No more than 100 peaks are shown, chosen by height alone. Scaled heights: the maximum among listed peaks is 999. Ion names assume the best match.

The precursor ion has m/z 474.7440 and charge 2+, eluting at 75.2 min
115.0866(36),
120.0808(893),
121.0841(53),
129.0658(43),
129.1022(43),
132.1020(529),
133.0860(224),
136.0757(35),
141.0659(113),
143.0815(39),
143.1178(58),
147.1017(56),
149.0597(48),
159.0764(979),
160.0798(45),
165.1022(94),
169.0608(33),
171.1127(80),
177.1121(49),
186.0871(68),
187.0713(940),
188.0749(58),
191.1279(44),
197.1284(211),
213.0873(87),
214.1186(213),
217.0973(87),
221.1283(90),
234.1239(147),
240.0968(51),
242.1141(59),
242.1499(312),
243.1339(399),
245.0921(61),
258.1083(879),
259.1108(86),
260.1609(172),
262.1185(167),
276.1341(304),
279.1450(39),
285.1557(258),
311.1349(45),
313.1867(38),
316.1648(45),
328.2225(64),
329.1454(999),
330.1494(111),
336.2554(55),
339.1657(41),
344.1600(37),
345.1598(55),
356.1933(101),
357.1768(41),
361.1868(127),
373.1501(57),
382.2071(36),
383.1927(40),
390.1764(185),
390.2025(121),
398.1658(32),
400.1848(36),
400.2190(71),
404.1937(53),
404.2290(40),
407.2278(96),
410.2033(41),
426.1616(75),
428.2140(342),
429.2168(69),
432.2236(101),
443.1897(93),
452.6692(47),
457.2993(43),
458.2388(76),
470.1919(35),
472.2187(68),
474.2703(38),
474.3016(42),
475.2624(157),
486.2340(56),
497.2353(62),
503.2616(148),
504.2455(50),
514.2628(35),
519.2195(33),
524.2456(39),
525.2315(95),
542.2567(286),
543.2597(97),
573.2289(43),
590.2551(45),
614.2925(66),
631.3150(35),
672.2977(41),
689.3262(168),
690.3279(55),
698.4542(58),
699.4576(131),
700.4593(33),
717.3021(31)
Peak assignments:
* 115.0866 = int(AA-CO)
* 120.0808 = F immonium
* 121.0841 = F immonium M+1
* 132.1020 = y1
* 143.0815 = int(AA)
* 143.1178 = int(AV-CO)
* 159.0764 = a2
* 160.0798 = a2 M+1
* 169.0608 = b2-H2O
* 171.1127 = int(AV)
* 187.0713 = b2
* 188.0749 = b2 M+1
* 214.1186 = int(VN)
* 234.1239 = int(NF-CO)
* 240.0968 = b3-H2O
* 242.1499 = y2-H2O
* 243.1339 = y2-NH3
* 258.1083 = b3
* 259.1108 = b3 M+1
* 260.1609 = y2
* 262.1185 = int(NF)
* 276.1341 = int(FQ)
* 285.1557 = int(AVN)
* 311.1349 = b4-H2O
* 313.1867 = int(AAAV)
* 329.1454 = b4
* 330.1494 = b4 M+1
* 356.1933 = int(AAVN)
* 361.1868 = int(VNF)
* 390.1764 = int(NFQ)
* 390.2025 = y3-NH3
* 400.2190 = a5
* 407.2278 = y3
* 410.2033 = b5-H2O
* 428.2140 = b5
* 429.2168 = b5 M+1
* 432.2236 = int(AVNF)
* 503.2616 = y4-H2O
* 504.2455 = y4-NH3
* 514.2628 = a6
* 524.2456 = b6-H2O
* 525.2315 = b6-NH3
* 542.2567 = b6
* 543.2597 = b6 M+1
* 672.2977 = b7-NH3
* 689.3262 = b7
* 690.3279 = b7 M+1
Proposed sequence: DAAAVNFQL
Confidence in the match: very strong, 99%
Modifications: none; Molecular formula: C42H65N11O14; Monoisotopic mass: 947.4712 Da; Precursor mass error: +2.3 ppm; Matched intensity: 75%; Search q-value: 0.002

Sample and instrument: The sample derives from Homo sapiens. Experimental condition: extract: HLA-I bound peptides (immunoprecipitation). Proteolytic digestion was not part of the sample preparation. Mass spectrometer Orbitrap Fusion Lumos, fragmentation HCD.